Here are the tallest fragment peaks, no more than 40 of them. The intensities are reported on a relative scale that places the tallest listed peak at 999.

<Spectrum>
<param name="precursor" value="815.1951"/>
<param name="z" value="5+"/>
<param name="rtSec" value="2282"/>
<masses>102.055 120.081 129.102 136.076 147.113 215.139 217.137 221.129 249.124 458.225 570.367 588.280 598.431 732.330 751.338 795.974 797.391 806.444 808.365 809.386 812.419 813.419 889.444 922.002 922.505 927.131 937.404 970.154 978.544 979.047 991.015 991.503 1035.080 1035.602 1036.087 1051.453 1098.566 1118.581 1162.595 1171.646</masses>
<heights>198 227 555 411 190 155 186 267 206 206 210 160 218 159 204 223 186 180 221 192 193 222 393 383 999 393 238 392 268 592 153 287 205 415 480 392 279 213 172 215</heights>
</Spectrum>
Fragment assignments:
m/z 129.102: y1-H2O
m/z 136.076: imm Y
m/z 927.131: y23^3
m/z 889.444: y22^3
m/z 970.154: y24^3
m/z 1051.453: b9
m/z 937.404: b8
m/z 808.365: b7
m/z 1118.581: y9
m/z 751.338: b6
m/z 102.055: imm E
m/z 147.113: y1
m/z 1162.595: y19^2
m/z 588.280: b5
Possible sequences:
1. KWASDYGENLEINDLDQAKEQYETLSEEQKAWLK (confidence 90%)
Formula: C180H271N45O63 | Precursor mass error: +0.1 ppm | Intensity explained: 36% | Cleavages seen: 11 of 33 | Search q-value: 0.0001 | Protein match: Lysine--tRNA ligase (lysS, P0CW67) | Position in protein: 429-462 | Species: Methanococcus maripaludis | Observed mass: 4070.939 Da

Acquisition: Species listed for the study: Nitratidesulfovibrio vulgaris str. Hildenborough and Methanococcus maripaludis S2. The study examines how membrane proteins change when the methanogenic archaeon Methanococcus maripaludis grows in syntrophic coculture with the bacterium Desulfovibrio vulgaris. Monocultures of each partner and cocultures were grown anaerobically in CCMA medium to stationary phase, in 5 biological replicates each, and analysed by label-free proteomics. Proteins were cut into peptides with trypsin. Recorded with HCD fragmentation (instrument: Orbitrap Exploris 480).